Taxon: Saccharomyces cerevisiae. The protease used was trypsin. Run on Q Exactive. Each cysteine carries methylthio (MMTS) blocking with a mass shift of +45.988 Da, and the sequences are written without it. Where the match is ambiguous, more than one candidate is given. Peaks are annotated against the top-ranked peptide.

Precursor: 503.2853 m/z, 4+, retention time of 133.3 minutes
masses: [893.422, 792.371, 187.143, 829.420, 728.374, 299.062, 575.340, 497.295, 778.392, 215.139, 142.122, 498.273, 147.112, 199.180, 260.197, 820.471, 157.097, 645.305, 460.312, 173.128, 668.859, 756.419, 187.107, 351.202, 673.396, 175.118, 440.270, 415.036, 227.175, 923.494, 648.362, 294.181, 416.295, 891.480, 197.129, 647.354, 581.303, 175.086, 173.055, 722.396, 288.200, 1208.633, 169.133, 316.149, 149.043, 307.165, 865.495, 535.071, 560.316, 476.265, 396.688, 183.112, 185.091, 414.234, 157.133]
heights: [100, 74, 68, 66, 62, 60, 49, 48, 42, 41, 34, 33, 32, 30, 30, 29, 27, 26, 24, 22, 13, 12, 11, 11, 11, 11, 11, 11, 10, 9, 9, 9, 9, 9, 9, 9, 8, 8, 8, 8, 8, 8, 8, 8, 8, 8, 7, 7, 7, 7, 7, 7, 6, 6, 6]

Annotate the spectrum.
y1 (147.112), y2 (260.197), y3++ (187.143), y4 (460.312), y5 (575.340), b4 (414.234), b8++ (440.270), b9++ (497.295), b12++ (668.859), internal DSI (316.149)

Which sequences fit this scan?
* KLGDVRPLNIDDVDSIIK (99%)
Likely also present: ITFM(ox)FGFK [z=2] - b2 (215.139), y2 (294.181), y3 (351.202), y4 (498.273), y5 (645.305), y6 (792.371), y7 (893.422)